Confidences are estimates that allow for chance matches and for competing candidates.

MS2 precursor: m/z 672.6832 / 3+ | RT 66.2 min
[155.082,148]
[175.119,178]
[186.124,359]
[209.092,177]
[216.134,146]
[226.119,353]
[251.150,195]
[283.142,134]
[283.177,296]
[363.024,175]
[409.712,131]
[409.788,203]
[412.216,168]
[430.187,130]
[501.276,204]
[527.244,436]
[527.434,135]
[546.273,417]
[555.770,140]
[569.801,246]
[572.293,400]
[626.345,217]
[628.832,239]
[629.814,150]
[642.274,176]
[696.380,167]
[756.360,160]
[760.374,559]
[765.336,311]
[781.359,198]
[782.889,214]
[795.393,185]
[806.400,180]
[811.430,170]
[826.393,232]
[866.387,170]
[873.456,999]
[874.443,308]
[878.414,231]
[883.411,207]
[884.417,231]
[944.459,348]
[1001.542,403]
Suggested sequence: KGTFTDDLHKLVDNWAR 99%
Mods: none
Monoisotopic mass: 2015.0225 Da
Precursor mass error: +2.6 ppm
Share of listed intensity explained: 51%
Protein's organism: Mus musculus
Neutral mass: 2015.028 Da
Annotated peaks:
[155.082,148] [none]
[175.119,178] [y1]
[186.124,359] [b2]
[209.092,177] [none]
[216.134,146] [none]
[226.119,353] [none]
[251.150,195] [internal LH]
[283.142,134] [none]
[283.177,296] [none]
[363.024,175] [none]
[409.712,131] [none]
[409.788,203] [none]
[412.216,168] [none]
[430.187,130] [none]
[501.276,204] [y8 2+]
[527.244,436] [none]
[527.434,135] [none]
[546.273,417] [y4]
[555.770,140] [none]
[569.801,246] [y9 2+]
[572.293,400] [b10 2+]
[626.345,217] [y10 2+]
[628.832,239] [b11 2+]
[629.814,150] [none]
[642.274,176] [none]
[696.380,167] [none]
[756.360,160] [none]
[760.374,559] [y6]
[765.336,311] [b7]
[781.359,198] [none]
[782.889,214] [y13-H2O 2+]
[795.393,185] [none]
[806.400,180] [none]
[811.430,170] [none]
[826.393,232] [none]
[866.387,170] [none]
[873.456,999] [y7]
[874.443,308] [none]
[878.414,231] [b8]
[883.411,207] [none]
[884.417,231] [none]
[944.459,348] [y16 2+]
[1001.542,403] [y8]

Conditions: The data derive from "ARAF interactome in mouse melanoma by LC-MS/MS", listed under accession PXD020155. Organism(s): Mus musculus. Digestion enzyme: trypsin. Acquisition details: instrument Q Exactive HF-X, fragmentation HCD.